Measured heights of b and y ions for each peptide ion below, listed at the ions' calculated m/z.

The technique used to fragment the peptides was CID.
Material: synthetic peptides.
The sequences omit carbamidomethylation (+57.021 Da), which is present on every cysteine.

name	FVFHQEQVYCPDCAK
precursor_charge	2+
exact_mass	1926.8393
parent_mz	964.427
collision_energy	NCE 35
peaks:
378.181/25 (y(3))
493.208/6 (y(4))
506.715/1 (y(8)^2)
531.271/18 (b(4))
590.260/84 (y(5))
659.330/31 (b(5))
669.800/1 (b(10)^2)
699.295/2 (y(11)^2)
750.291/86 (y(6))
767.824/76 (y(12)^2)
788.373/30 (b(6))
841.359/74 (y(13)^2)
890.893/8 (y(14)^2)
913.354/100 (y(7))
916.431/33 (b(7))
1012.423/40 (y(8))
1015.500/71 (b(8))
1140.481/34 (y(9))
1178.563/72 (b(9))
1269.524/65 (y(10))
1338.594/71 (b(10))
1397.582/47 (y(11))
1534.641/9 (y(12))
1550.673/23 (b(12))
1681.710/4 (y(13))
1710.704/3 (b(13))
1781.741/4 (b(14))
$$$$

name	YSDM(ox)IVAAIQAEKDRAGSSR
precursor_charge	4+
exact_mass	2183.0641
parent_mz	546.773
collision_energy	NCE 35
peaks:
251.103/6 (b(2))
292.826/1 (y(8)^3)
317.175/4 (y(6)^2)
359.520/2 (y(10)^3)
366.130/1 (b(3))
374.688/3 (y(7)^2)
402.206/2 (y(11)^3)
438.736/4 (y(8)^2)
439.901/4 (y(12)^3)
463.580/7 (y(13)^3)
487.259/12 (y(14)^3)
503.257/3 (y(9)^2)
513.165/2 (b(4))
520.281/33 (y(15)^3)
538.776/15 (y(10)^2)
557.976/13 (y(16)^3)
593.630/4 (b(16)^3)
602.805/7 (y(11)^2)
606.988/14 (y(17)^3)
612.637/1 (b(17)^3)
626.249/3 (b(5))
633.343/2 (y(6))
645.330/100 (y(18)^3)
659.347/6 (y(12)^2)
674.341/97 (y(19)^3)
694.866/9 (y(13)^2)
725.317/1 (b(6))
730.384/23 (y(14)^2)
776.372/4 (b(14)^2)
779.918/13 (y(15)^2)
796.355/3 (b(7))
836.460/8 (y(16)^2)
867.392/3 (b(8))
$$$$

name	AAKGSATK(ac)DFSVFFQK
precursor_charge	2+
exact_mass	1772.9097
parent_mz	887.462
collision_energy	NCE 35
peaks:
271.176/2 (b(3))
275.171/4 (y(2))
328.198/4 (b(4))
415.230/7 (b(5))
422.240/23 (y(3))
436.727/1 (b(9)^2)
486.267/16 (b(6))
509.256/3 (y(8)^2)
510.261/2 (b(10)^2)
569.308/60 (y(4))
587.315/8 (b(7))
594.308/5 (y(9)^2)
603.312/3 (b(12)^2)
644.832/4 (y(10)^2)
668.377/14 (y(5))
676.846/3 (b(13)^2)
680.351/2 (y(11)^2)
750.380/4 (b(14)^2)
752.378/3 (y(13)^2)
755.409/33 (y(6))
757.420/29 (b(8))
814.409/10 (b(15)^2)
816.425/100 (y(14)^2)
851.944/19 (y(15)^2)
872.447/57 (b(9))
902.477/56 (y(7))
1017.504/49 (y(8))
1019.516/23 (b(10))
1106.548/12 (b(11))
1187.609/51 (y(9))
1205.616/48 (b(12))
1288.657/52 (y(10))
1352.684/40 (b(13))
1359.694/31 (y(11))
1446.726/16 (y(12))
1499.753/25 (b(14))
1503.748/73 (y(13))
1627.812/14 (b(15))
$$$$

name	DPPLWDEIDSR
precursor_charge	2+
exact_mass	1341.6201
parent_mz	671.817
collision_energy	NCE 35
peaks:
213.087/5 (b(2))
262.151/22 (y(2))
310.140/12 (b(3))
377.178/9 (y(3))
423.224/27 (b(4))
490.262/6 (y(4))
565.777/100 (y(9)^2)
609.303/25 (b(5))
614.304/48 (y(10)^2)
619.305/13 (y(5))
724.330/6 (b(6))
734.332/41 (y(6))
853.373/4 (b(7))
920.411/55 (y(7))
966.457/11 (b(8))
1033.495/12 (y(8))
1081.484/18 (b(9))
1130.548/57 (y(9))
1168.516/2 (b(10))
$$$$

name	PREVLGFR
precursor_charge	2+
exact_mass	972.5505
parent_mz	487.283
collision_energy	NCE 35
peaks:
175.119/59 (y(1))
241.640/2 (b(4)^2)
246.650/2 (y(4)^2)
254.161/41 (b(2))
322.187/9 (y(2))
326.692/5 (b(6)^2)
360.706/2 (y(6)^2)
379.209/32 (y(3))
383.204/20 (b(3))
400.227/9 (b(7)^2)
438.756/36 (y(7)^2)
482.272/7 (b(4))
492.293/18 (y(4))
591.361/52 (y(5))
595.356/43 (b(5))
652.378/43 (b(6))
720.404/100 (y(6))
799.446/68 (b(7))
$$$$

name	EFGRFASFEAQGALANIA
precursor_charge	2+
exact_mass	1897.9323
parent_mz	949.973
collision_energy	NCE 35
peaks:
388.219/2 (y(4))
490.241/2 (b(4))
501.303/2 (y(5))
629.362/3 (y(7))
637.309/1 (b(5))
699.826/2 (b(13)^2)
708.346/9 (b(6))
756.367/5 (b(14)^2)
757.420/6 (y(8))
783.407/4 (y(15)^2)
791.886/7 (b(15)^2)
795.378/5 (b(7))
811.918/3 (y(16)^2)
828.457/8 (y(9))
848.908/27 (b(16)^2)
885.452/2 (y(17)^2)
905.450/100 (b(17)^2)
942.447/4 (b(8))
1071.489/8 (b(9))
1104.568/4 (y(11))
1142.526/9 (b(10))
1191.600/5 (y(12))
1270.585/12 (b(11))
1327.607/3 (b(12))
1398.644/10 (b(13))
1511.728/8 (b(14))
1582.765/5 (b(15))
$$$$

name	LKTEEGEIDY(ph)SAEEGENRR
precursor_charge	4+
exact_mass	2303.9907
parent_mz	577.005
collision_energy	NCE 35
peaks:
223.135/1 (y(3)^2)
242.186/4 (b(2))
316.167/3 (y(5)^2)
331.220/1 (y(2))
343.234/2 (b(3))
380.688/4 (y(6)^2)
394.195/5 (b(7)^2)
445.263/8 (y(3))
450.737/9 (b(8)^2)
469.184/36 (y(11)^3)
472.277/3 (b(4))
480.728/11 (y(8)^2)
506.879/88 (y(12)^3)
508.251/11 (b(9)^2)
524.244/18 (y(9)^2)
549.893/2 (y(13)^3)
568.900/19 (y(14)^3)
601.319/7 (b(5))
611.914/3 (y(15)^3)
629.766/5 (b(10)^2)
631.327/3 (y(5))
645.759/30 (y(10)^2)
654.929/1 (y(16)^3)
658.341/4 (b(6))
673.282/1 (b(11)^2)
688.611/16 (y(17)^3)
703.273/100 (y(11)^2)
708.800/3 (b(12)^2)
731.310/9 (y(18)^3)
760.370/38 (y(6))
773.321/3 (b(13)^2)
787.383/31 (b(7))
824.336/2 (y(13)^2)
852.847/3 (y(14)^2)
900.467/7 (b(8))
917.368/3 (y(15)^2)
1015.494/1 (b(9))
$$$$